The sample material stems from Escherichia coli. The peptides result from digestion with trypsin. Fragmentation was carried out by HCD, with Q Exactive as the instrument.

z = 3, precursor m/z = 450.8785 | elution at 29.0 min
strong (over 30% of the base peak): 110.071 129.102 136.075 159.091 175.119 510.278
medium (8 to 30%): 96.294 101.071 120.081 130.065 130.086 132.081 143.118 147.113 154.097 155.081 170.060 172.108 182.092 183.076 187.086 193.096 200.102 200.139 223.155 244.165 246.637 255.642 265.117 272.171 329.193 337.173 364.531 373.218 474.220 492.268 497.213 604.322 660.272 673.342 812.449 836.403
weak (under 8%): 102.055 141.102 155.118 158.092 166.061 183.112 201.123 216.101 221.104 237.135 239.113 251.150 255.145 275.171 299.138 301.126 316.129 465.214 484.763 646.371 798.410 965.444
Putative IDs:
1. QAWEYYHTPR - almost certain
Mass error: -1.2 ppm | Intensity explained: 60% | Protein: Uncharacterized protein YcjY (ycjY, P76049) | Residues: 201-210 | Taxon: Escherichia coli | Neutral mass: 1349.614 Da | Order not fixed by the main ion series: Q1-A2
Ion assignments:
ion	m/z
a1	101.071
E immonium	102.055
H immonium	110.071
Y immonium	136.075
y1-NH3	158.092
W immonium	159.091
a2	172.108
y1	175.119
b2-H2O	182.092
b2-NH3	183.076
b2	200.102
int(HT-H2O)	221.104
int(HT)	239.113
y4-H2O 2+	246.637
y2-NH3	255.145
y4 2+	255.642
y2	272.171
int(YH)	301.126
int(WE)	316.129
y5 2+	337.173
y3	373.218
y7-H2O 2+	474.220
y4-H2O	492.268
b4-H2O	497.213
y4	510.278
b5-H2O	660.272
y5	673.342
y6	836.403
y7	965.444